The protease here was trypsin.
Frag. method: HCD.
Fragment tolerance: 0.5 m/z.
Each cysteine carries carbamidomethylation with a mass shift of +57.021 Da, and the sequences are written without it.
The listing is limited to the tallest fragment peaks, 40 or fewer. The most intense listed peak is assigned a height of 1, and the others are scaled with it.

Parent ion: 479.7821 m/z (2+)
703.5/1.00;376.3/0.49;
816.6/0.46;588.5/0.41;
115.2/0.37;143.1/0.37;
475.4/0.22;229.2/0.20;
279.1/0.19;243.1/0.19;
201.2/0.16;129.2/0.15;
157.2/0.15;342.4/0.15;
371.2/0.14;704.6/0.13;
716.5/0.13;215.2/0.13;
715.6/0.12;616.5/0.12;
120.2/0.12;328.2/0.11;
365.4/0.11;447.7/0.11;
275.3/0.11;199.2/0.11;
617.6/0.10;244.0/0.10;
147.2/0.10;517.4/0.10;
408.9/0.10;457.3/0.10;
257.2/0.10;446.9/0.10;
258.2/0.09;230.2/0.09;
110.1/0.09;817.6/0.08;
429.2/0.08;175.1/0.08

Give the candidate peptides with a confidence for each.
AAIDLVTQK, 0.99

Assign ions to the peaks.
mz,ion
147.2,y1
275.3,y2
376.3,y3
475.4,y4
588.5,y5
703.5,y6
816.6,y7
408.9,y7++
143.1,b2
371.2,b4
129.2,y1-H2O
257.2,y2-H2O
115.2,a2
704.6,y6 isotope
817.6,y7 isotope

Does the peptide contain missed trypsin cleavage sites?
Missed sites: 0.

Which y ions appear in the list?
y1, y2, y3, y4, y5, y6 and y7.